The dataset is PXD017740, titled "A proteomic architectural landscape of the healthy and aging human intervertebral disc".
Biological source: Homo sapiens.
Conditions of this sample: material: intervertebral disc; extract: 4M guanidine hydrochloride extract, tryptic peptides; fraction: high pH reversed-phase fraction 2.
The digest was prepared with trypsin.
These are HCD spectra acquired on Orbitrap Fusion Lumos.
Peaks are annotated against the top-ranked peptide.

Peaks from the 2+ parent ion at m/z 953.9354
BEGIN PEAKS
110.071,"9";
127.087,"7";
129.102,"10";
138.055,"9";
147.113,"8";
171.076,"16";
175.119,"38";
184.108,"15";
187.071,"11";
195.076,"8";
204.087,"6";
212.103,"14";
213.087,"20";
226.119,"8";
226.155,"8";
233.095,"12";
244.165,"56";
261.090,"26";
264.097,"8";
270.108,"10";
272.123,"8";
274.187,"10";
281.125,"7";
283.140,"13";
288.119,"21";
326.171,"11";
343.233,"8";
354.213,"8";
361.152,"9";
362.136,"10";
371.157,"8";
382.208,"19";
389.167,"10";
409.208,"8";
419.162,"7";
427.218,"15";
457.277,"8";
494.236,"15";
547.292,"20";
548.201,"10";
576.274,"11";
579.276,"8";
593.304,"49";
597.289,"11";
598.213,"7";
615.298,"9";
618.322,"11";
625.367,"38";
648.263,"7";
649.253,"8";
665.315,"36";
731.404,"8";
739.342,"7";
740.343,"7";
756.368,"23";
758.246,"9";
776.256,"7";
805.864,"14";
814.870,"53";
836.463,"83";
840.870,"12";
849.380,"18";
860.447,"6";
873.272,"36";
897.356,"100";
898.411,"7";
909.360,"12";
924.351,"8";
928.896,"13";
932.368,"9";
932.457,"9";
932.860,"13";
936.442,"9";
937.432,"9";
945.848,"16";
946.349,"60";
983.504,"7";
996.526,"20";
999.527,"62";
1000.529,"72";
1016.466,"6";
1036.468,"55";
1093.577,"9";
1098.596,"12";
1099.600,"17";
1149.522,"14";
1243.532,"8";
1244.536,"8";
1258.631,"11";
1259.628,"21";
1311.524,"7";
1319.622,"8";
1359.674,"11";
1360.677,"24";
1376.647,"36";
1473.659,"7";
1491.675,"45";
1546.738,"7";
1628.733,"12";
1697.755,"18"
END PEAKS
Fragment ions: 129.102 = y1-18, 147.113 = y1, 226.155 = y2-18, 233.095 = a2, 244.165 = y2, 261.090 = b2, 270.108 = int(ETG-18), 283.140 = int(NPA), 288.119 = int(ETG), 343.233 = y3, 361.152 = int(TC(+57.02)V), 362.136 = b3, 382.208 = int(PANV), 389.167 = int(TGET), 419.162 = b4, 457.277 = y4, 494.236 = int(PNPAN), 548.201 = b5, 593.304 = int(PNPANV), 625.367 = y6, 649.253 = b6, 836.463 = y8, 999.527 = y9, 1000.529 = y9 isotope, 1098.596 = y10, 1258.631 = y11, 1359.674 = y12
Candidate sequences:
1. METGETC(+57.02)VYPNPANVPK (prob. 0.99)
Molecular formula: C81H127N21O28S2
Calculated monoisotopic mass: 1905.8601 Da
Share of listed intensity explained: 34%
Bonds covered: 13 of 16
From protein: Collagen alpha-1(II) chain (COL2A1, P02458)
Order taken from the database: M1-E2, P10-N11, P12-A13